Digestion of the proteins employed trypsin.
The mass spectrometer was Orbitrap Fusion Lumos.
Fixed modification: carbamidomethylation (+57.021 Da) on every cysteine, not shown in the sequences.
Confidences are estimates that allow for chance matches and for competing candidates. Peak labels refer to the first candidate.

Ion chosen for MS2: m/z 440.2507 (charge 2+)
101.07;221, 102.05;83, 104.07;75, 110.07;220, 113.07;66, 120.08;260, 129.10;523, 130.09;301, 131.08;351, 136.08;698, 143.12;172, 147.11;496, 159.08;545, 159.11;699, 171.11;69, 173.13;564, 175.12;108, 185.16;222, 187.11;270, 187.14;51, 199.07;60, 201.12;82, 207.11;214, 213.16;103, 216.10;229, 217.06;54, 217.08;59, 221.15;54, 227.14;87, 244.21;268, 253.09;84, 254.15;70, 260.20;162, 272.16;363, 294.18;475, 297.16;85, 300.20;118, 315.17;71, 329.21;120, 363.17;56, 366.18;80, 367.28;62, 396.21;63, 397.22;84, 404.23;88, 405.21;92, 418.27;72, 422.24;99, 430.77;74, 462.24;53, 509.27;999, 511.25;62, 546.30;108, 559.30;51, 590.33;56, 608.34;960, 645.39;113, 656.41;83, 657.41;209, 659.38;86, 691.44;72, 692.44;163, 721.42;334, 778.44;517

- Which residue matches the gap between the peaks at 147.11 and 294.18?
  The gap is 147.07, which matches phenylalanine (F), residue mass 147.07.

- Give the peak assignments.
  y1 +K (147.11); y2 +F (294.18); y3 +Q (422.24); y4 +S (509.27); y5 +V (608.34); y6 +L (721.42); y7 +G (778.44); b2 +TG (159.08); b3 +L (272.16); y1-H2O (129.10); y1-NH3 (130.09); y3-H2O (404.23); y3-NH3 (405.21); y5-H2O (590.33); b3-H2O (254.15); a2 (131.08); internal-GL-CO (143.12); internal-VS-CO (159.11); internal-GL (171.11); internal-LV-CO (185.16); internal-VS (187.11); internal-LV (213.16); internal-SQ (216.10); internal-VSQ-H2O (297.16); internal-VSQ (315.17); internal-SQF (363.17); internal-VSQF (462.24); immonium Q (101.07); immonium F (120.08)

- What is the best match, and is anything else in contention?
  TGLVSQFK
Reliability: very high

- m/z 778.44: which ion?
  At m/z 778.44 the ion is y7, which denotes the last 7 residues (GLVSQFK), charge 1+.

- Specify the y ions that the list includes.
  y1, y2, y3, y4, y5, y6 and y7.

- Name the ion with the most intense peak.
  The identity of the m/z 509.27 peak is y4: the last 4 residues (SQFK), charge 1+.

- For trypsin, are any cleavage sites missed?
  No missed sites.